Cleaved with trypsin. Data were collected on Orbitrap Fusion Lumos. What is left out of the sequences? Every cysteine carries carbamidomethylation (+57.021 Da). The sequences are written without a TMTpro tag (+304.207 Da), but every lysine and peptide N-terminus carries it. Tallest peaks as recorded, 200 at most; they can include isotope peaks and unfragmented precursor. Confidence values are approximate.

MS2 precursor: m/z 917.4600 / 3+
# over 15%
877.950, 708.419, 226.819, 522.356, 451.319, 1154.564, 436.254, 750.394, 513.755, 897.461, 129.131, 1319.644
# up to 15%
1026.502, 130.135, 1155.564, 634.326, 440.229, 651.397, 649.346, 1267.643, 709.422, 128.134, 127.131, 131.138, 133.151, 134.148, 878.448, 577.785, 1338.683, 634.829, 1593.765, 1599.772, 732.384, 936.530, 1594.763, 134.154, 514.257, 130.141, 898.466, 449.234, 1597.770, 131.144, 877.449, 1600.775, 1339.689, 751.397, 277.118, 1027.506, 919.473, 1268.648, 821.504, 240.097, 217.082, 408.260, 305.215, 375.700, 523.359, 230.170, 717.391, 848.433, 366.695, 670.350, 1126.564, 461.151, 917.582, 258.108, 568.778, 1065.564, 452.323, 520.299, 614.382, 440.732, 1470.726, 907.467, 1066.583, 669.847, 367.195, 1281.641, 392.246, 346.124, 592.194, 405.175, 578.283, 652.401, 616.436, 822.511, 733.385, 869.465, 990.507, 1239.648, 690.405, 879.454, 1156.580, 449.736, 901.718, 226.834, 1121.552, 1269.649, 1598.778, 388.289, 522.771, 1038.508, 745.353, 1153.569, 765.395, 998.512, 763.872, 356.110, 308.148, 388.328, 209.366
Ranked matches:
1. SQETFEQIAMSEEDLGEAK (99%)
Precursor error: -1.2 ppm
Explained intensity: 52%
Species: Bdellovibrio bacteriovorus
Order not fixed by the main ion series: S11-E12
Ion assignments: 127.131 tag reporter, 128.134 tag reporter, 129.131 tag reporter, 130.135 tag reporter, 130.141 tag reporter, 131.138 tag reporter, 131.144 tag reporter, 133.151 tag reporter, 134.148 tag reporter, 134.154 tag reporter, 240.097 internal-GEA-H2O, 258.108 internal-GEA, 305.215 cleaved tag, 346.124 internal-SEE, 392.246 b1, 405.175 internal-FEQ, 451.319 y1, 452.323 y1 iso1, 461.151 internal-SEED, 520.299 b2, 522.356 y2, 523.359 y2 iso1, 649.346 b3, 651.397 y3, 652.401 y3 iso1, 690.405 y4-H2O, 708.419 y4, 709.422 y4 iso1, 732.384 b4-H2O, 733.385 b4-H2O iso1, 750.394 b4, 751.397 b4 iso1, 821.504 y5, 822.511 y5 iso1, 869.465 a5, 897.461 b5, 898.466 b5 iso1, 936.530 y6, 998.512 a6, 1026.502 b6, 1027.506 b6 iso1, 1065.564 y7, 1126.564 a7, 1154.564 b7, 1155.564 b7 iso1, 1239.648 a8, 1267.643 b8, 1268.648 b8 iso1, 1269.649 b8 iso2, 1281.641 y9, 1338.683 b9, 1339.689 b9 iso1